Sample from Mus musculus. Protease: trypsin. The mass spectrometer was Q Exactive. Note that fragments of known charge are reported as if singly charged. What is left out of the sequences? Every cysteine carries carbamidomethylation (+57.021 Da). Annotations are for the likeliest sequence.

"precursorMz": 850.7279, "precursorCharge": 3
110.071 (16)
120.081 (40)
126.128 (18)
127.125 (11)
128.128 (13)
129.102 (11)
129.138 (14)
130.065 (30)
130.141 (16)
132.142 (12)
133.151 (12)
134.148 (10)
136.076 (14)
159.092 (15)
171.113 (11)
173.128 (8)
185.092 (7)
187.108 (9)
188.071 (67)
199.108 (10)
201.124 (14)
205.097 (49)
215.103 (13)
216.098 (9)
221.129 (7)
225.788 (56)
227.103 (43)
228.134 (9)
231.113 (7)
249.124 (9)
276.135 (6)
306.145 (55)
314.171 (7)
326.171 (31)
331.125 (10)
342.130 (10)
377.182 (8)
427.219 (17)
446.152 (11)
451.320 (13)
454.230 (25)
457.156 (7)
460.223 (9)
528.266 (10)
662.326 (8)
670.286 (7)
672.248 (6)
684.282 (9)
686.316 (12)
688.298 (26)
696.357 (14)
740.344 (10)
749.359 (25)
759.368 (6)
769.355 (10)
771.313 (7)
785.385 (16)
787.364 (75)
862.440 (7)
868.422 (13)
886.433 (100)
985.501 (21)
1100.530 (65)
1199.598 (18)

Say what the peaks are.
b8 = 886.433; b7 = 787.364; b10 = 1100.530; y2 = 306.145; y1 = 205.097; int PE = 227.103; immonium F = 120.081; int PEV = 326.171; b6 = 688.298; int PEVQ = 454.230; b9 = 985.501; b11 = 1199.598; b4 = 427.219; immonium W = 159.092; int VT = 201.124; b8-H2O = 868.422; int VD = 215.103; int PEVTCV = 686.316; a2 = 171.113; int SQDD = 446.152; int SQD = 331.125; b5 = 528.266; b2 = 199.108; int DPE = 342.130; b7-H2O = 769.355; int FT = 249.124; int VS = 187.108; int VQ = 228.134; int SQ = 216.098; int VTCV = 460.223; int QFT = 377.182; int VT-CO = 173.128; y5-H2O = 662.326; int DDPE = 457.156; int FT-CO = 221.129; b6-H2O = 670.286; int FT-H2O = 231.113; int VVD = 314.171; a7 = 759.368; int QF = 276.135

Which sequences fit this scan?
TPEVTCVVVDVSQDDPEVQFTW
Posterior probability: 0.99

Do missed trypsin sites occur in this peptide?
Count: 0.

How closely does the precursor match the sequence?
m/z calculated: 850.7283. Resulting error: -0.5 ppm.